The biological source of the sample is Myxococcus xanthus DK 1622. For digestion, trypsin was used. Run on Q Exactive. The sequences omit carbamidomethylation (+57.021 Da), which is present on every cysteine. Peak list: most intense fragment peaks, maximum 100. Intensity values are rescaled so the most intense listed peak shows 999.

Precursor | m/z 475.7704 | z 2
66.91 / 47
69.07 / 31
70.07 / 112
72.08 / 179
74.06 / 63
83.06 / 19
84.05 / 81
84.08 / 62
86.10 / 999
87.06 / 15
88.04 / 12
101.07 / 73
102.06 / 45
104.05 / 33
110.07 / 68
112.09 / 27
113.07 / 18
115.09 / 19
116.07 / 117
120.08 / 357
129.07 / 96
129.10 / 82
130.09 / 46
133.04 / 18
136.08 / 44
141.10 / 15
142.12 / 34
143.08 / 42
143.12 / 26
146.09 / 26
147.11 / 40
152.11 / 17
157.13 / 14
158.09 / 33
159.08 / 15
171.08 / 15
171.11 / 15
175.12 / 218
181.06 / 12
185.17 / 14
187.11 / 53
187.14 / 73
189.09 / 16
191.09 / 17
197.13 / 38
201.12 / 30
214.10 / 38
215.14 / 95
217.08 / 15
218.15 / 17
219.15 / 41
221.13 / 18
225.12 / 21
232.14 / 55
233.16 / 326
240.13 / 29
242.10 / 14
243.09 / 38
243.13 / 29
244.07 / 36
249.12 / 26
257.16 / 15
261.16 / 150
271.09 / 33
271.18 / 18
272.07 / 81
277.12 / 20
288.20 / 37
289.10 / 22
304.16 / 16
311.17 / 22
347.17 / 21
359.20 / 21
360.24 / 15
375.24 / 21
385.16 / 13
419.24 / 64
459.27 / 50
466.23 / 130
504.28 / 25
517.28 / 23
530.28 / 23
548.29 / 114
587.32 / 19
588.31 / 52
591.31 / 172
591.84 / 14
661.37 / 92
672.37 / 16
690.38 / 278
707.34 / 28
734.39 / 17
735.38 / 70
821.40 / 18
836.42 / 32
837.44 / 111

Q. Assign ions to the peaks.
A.
y1 +R: 175.12
y3 +TV: 375.24
y4 +E: 504.28
y5 +S: 591.31
y6 +V: 690.38
y7 +F: 837.44
b2 +IF: 261.16
y1-NH3: 158.09
y2-NH3: 257.16
y6-H2O: 672.37
a2: 233.16
int(VS): 187.11
int(SE-CO): 189.09
int(TV): 201.12
int(SE): 217.08
Imm-V: 72.08
Imm-T: 74.06
Imm-E-H2O: 84.05
Imm-L/I: 86.10
Imm-E: 102.06
Imm-R-NH3: 112.09
Imm-F: 120.08

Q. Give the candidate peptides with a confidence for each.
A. IFVSETVR
Certainty: 99%
Runners-up: none found